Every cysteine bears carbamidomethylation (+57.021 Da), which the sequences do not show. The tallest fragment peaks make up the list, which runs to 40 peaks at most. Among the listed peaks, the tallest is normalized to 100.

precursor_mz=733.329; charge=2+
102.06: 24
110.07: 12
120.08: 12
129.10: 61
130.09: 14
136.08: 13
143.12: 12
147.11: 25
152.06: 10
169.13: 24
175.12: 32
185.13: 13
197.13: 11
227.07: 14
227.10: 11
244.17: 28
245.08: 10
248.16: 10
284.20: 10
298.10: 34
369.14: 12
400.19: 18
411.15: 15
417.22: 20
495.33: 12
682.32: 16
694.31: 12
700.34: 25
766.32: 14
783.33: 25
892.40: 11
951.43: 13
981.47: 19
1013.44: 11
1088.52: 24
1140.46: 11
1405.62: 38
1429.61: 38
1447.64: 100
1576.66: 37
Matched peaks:
175.12,y1 +R
417.22,y3 +NQ
185.13,b2 +AL
284.20,b3 +V
400.19,y3-NH3
766.32,y6-NH3
110.07,Imm-H
120.08,Imm-F
Ranked matches:
1. ALVFVDNHDNQR and a calcium ion in place of two protons (+37.947 Da), position not fixed by the fragments 25%
Measured neutral mass: 1464.643 Da

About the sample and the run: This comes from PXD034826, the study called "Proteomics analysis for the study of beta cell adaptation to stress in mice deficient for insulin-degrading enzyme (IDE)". The sample material stems from Mus musculus. Conditions of this sample: strain: NOD; material: pancreatic islets. Enzyme used for proteolysis: trypsin. The mass spectrometer used for acquisition was timsTOF. These are deconvoluted peaks, so an ion of higher charge, the precursor included, can appear at its 1+ m/z.